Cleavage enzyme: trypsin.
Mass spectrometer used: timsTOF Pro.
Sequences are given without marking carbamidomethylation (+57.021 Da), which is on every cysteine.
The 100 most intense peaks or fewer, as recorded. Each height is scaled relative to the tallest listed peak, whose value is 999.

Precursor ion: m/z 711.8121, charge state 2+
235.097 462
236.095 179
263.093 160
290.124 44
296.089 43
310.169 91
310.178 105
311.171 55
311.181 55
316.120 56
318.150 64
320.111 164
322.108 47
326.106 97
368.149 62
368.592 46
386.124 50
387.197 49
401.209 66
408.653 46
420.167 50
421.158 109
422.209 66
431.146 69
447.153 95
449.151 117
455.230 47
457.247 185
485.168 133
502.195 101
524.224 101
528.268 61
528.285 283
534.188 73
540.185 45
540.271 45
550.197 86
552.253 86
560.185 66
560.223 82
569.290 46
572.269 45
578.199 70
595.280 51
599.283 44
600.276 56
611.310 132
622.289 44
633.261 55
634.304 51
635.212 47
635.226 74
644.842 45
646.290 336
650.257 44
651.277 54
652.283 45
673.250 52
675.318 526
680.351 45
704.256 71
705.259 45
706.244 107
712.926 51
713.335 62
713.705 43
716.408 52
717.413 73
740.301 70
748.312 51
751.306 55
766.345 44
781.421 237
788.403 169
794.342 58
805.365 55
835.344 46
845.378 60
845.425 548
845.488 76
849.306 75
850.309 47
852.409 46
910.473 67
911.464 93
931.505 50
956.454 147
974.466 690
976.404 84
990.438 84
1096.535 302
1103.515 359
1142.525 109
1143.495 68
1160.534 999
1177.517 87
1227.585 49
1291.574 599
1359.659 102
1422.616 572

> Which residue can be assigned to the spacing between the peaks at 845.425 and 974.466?
Difference 129.041, in line with glutamate (E) (residue mass 129.043).

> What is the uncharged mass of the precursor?
The expression (m/z − 1.00728) × 2 evaluates to 1421.610 Da.

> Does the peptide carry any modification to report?
Yes, report oxidation on M8.

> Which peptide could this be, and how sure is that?
MMGEEGIM[+15.9949]AFYK
Conf.: 0.99

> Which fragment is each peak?
y2	310.178
y3	457.247
y4	528.285
y5	675.318
y6	788.403
y7	845.425
y8	974.466
y9	1103.515
y9(2+)	552.253
y10	1160.534
y11	1291.574
y11(2+)	646.290
b2	263.093
b3	320.111
b4	449.151
b5	578.199
b6	635.212
b7	748.312
y8-CH4SO	910.473
y8-H2O	956.454
y10-CH4SO	1096.535
y10-H2O	1142.525
y10-NH3	1143.495
b4-H2O	431.146
b5-H2O	560.185
a2	235.097
a4	421.158
prec	1422.616
internal GIM[+15.9949]	318.150
internal MGEE	447.153

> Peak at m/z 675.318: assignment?
m/z 675.318 is assigned as y5, that is, the last 5 residues (MAFYK), charge 1+.

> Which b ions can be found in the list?
b2, b3, b4, b5, b6 and b7.

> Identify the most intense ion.
m/z 1160.534 represents y10, namely the last 10 residues (GEEGIMAFYK), charge 1+.

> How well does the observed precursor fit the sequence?
Calculated m/z: 711.8087; error: +4.7 ppm.